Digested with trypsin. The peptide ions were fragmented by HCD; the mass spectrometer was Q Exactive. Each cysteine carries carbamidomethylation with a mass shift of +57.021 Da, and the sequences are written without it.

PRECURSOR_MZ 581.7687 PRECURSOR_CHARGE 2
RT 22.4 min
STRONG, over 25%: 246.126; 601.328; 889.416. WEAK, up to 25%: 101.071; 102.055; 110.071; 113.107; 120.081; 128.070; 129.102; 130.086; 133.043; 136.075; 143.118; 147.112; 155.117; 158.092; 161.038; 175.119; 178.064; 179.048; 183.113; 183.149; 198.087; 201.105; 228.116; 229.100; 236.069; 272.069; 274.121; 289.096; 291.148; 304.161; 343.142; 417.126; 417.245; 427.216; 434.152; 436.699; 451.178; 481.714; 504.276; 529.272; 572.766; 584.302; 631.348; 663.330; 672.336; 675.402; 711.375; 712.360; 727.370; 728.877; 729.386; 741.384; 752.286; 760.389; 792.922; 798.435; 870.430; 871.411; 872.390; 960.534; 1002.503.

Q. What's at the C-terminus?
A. Arginine [R].

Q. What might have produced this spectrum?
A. CICQPSLER, secure, 99%

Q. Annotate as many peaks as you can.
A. 101.071 (Imm-Q) | 102.055 (Imm-E) | 133.043 (a1) | 158.092 (y1-NH3) | 175.119 (y1) | 246.126 (a2) | 274.121 (b2) | 289.096 (int. CQ) | 304.161 (y2) | 417.245 (y3) | 427.216 (int. PSLE) | 434.152 (b3) | 436.699 (y7-NH3++) | 504.276 (y4) | 572.766 (parent-H2O++) | 584.302 (y5-NH3) | 601.328 (y5) | 711.375 (y6-H2O) | 712.360 (y6-NH3) | 729.386 (y6) | 871.411 (y7-H2O) | 872.390 (y7-NH3) | 889.416 (y7) | 1002.503 (y8)

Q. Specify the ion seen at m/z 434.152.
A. m/z 434.152 is identified as b3, representing the first 3 residues (CIC), charge 1+.

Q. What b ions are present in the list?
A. b2 and b3.

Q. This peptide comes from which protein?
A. Dysferlin (DYSF, O75923), residues 1243 to 1251.